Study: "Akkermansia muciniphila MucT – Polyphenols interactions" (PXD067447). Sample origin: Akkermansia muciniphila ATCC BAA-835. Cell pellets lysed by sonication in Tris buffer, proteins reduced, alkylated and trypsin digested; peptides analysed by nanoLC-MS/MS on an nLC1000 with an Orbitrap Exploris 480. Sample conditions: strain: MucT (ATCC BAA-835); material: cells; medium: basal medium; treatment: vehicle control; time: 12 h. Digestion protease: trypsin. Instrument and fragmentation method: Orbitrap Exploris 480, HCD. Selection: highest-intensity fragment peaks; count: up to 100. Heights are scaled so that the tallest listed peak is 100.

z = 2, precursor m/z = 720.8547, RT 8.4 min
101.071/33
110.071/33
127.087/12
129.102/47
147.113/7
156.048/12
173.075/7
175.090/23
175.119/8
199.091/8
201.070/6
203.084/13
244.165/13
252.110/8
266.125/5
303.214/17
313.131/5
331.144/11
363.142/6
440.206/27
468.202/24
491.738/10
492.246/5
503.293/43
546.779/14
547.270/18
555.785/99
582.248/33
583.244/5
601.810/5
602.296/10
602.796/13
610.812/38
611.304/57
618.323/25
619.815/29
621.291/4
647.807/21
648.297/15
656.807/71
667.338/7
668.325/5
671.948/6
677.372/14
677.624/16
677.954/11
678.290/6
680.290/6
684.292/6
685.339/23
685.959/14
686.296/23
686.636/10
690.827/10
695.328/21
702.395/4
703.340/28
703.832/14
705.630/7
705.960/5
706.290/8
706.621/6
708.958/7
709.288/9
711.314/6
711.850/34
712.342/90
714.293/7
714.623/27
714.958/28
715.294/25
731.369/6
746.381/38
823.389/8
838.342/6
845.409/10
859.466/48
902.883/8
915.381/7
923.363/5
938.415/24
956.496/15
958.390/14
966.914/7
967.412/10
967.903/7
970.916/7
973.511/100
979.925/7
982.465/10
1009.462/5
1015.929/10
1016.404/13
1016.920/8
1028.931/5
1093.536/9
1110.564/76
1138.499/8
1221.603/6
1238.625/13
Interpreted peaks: 101.071 is imm Q | 110.071 is imm H | 129.102 is y1-H2O+ | 147.113 is y1+ | 175.090 is a2+ | 203.084 is b2+ | 252.110 is int. HN | 266.125 is int. QH | 303.214 is y2+ | 313.131 is b3-H2O+ | 331.144 is b3+ | 440.206 is a4+ | 468.202 is b4+ | 503.293 is y4+ | 546.779 is y9-H2O++ | 547.270 is y9-NH3++ | 555.785 is y9++ | 582.248 is b5+ | 610.812 is y10-H2O++ | 611.304 is y10-NH3++ | 618.323 is y5+ | 619.815 is y10++ | 647.807 is b11++ | 667.338 is a6+ | 685.339 is y11++ | 695.328 is b6+ | 711.850 is precursor-H2O++ | 712.342 is precursor-NH3++ | 746.381 is y6+ | 823.389 is b7+ | 859.466 is y7+ | 938.415 is b8+ | 973.511 is y8+ | 1009.462 is b9+ | 1093.536 is y9-NH3+ | 1110.564 is y9+ | 1138.499 is b10+ | 1221.603 is y10-NH3+ | 1238.625 is y10+
First choice: AMQHNLQDAERK
Match probability: 99%
Alternatives: none close
Modifications: none
Chemical formula: C58H97N21O20S
Monoisotopic mass: 1439.6939 Da
Matched intensity: 63%
Backbone bonds with an ion: 11 of 11
Protein: oxoglutarate dehydrogenase (succinyl-transferring) (Amuc_1693, B2UM67)
Taxon: Akkermansia muciniphila
Neutral mass: 1439.695 Da
Residues the ladder does not order: none